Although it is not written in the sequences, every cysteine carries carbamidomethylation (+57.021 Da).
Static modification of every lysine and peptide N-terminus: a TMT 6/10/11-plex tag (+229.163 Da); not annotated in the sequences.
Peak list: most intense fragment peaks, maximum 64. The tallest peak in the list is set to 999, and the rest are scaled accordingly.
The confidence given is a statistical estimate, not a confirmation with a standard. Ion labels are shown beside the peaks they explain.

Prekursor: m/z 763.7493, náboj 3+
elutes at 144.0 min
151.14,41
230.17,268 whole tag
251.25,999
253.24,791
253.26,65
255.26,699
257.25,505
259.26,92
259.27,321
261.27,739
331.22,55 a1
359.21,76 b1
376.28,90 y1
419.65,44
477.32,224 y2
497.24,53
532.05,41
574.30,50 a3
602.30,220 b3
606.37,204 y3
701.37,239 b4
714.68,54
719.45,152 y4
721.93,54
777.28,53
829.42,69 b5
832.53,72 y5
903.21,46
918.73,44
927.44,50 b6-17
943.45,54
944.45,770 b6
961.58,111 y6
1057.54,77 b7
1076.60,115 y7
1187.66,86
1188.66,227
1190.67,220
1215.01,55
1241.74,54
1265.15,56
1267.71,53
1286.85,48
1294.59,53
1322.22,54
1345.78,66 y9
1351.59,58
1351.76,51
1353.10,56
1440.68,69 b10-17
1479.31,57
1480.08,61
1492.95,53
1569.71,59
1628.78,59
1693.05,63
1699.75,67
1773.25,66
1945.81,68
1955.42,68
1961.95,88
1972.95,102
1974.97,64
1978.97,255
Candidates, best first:
1. ENEVQDLRDELIETK (99%)
Mods: only the fixed ones
Formula: C92[13C]8H167N23[15N]2O35
Theoretical neutral mass: 2288.2266 Da
Intensity explained: 30%
Precursor neutral mass: 2288.226 Da

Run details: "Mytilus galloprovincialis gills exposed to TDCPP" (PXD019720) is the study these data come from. Organism(s): Mytilus galloprovincialis. Protease used: trypsin. Measured on LTQ Orbitrap Elite.